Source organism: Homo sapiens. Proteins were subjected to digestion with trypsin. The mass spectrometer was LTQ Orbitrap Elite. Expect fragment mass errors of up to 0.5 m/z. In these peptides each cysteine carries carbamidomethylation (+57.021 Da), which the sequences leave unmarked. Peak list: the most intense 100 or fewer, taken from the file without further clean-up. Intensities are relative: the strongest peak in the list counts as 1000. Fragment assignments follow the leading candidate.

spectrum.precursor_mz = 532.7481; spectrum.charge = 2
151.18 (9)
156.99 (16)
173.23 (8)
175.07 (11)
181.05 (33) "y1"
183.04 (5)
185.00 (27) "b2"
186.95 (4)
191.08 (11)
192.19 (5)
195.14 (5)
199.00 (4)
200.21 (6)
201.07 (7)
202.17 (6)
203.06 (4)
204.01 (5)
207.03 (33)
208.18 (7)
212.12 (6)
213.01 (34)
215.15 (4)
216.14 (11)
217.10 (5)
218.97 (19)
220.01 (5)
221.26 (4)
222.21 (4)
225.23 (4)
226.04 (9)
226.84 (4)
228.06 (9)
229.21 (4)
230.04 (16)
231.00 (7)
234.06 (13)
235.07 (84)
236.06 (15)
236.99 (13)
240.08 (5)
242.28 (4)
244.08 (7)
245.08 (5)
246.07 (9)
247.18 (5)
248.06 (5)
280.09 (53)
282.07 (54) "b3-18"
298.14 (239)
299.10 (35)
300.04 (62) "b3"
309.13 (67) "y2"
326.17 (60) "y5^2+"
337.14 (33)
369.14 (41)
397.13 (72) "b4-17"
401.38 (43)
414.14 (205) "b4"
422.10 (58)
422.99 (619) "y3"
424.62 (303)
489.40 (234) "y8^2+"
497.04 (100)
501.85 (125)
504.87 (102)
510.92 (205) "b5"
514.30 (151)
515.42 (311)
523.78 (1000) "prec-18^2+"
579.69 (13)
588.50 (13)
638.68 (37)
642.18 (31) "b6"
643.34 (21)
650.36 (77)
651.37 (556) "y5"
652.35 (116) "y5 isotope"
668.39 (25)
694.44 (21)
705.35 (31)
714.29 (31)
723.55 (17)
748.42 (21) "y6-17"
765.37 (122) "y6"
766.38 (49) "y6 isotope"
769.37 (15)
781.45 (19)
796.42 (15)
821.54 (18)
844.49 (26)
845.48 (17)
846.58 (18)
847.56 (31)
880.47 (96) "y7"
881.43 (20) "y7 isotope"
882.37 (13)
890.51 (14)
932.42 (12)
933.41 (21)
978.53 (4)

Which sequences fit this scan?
{"SPDNPMNQR[Label:13C(6)]": "secure"}

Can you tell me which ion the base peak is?
The annotation at m/z 523.78 is prec-18^2+, which stands for the whole peptide after loss of water.

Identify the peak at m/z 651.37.
Peak m/z 651.37 -> y5: the last 5 residues (PMNQR), charge 1+.

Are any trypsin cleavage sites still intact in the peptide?
No.